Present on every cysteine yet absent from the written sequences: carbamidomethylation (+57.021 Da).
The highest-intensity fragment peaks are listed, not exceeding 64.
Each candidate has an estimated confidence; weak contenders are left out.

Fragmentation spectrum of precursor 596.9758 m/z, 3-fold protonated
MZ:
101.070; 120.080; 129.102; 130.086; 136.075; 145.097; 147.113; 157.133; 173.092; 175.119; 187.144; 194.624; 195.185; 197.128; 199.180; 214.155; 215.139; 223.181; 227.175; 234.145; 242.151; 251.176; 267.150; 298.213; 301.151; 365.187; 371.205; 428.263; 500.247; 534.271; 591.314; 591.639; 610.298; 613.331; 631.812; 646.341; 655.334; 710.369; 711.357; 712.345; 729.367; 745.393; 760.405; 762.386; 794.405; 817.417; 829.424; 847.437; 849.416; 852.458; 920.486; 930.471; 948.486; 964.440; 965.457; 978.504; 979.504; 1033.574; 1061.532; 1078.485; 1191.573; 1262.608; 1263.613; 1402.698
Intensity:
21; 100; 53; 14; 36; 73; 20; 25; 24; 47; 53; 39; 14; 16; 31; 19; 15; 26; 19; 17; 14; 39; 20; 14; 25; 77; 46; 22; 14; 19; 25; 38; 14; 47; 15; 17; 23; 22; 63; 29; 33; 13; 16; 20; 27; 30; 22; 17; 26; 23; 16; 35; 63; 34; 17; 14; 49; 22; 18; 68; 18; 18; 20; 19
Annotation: 101.070 = Imm-Q | 129.102 = y1-18 | 130.086 = y1-17 | 136.075 = Imm-Y | 145.097 = a2 | 147.113 = y1 | 173.092 = b2 | 234.145 = y2 | 298.213 = internal LLA | 301.151 = b3 | 371.205 = y3 | 534.271 = y4 | 631.812 = y11^2 | 762.386 = y6 | 849.416 = y7 | 964.440 = y8 | 1078.485 = y9 | 1191.573 = y10 | 1262.608 = y11 | 1263.613 = y11 iso1
Ranked matches: {"TAQLLAINDSDLYHSK": "99%"}
Chemical formula: C78H125N21O27
Calculated mass: 1787.9054 Da
Error: +0.1 ppm
Explained intensity: 31%
Backbone bonds with an ion: 12 of 15
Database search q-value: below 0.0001
Neutral mass: 1787.906 Da
Order not fixed by the main ion series: T1-A2, D11-L12

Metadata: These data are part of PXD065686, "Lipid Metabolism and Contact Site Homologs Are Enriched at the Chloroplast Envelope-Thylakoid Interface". Species: Lathyrus oleraceus. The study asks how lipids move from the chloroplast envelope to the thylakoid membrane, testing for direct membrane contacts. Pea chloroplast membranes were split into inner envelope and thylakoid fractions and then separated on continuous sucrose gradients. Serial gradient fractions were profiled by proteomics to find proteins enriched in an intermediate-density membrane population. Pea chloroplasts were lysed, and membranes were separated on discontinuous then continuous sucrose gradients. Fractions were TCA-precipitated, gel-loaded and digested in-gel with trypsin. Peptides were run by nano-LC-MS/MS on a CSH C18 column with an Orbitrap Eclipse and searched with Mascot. Sample conditions: material: chloroplast membrane fraction; extract: sucrose gradient membrane fraction, in-gel tryptic digest. Proteins were cut into peptides with trypsin. Instrument = Orbitrap Eclipse.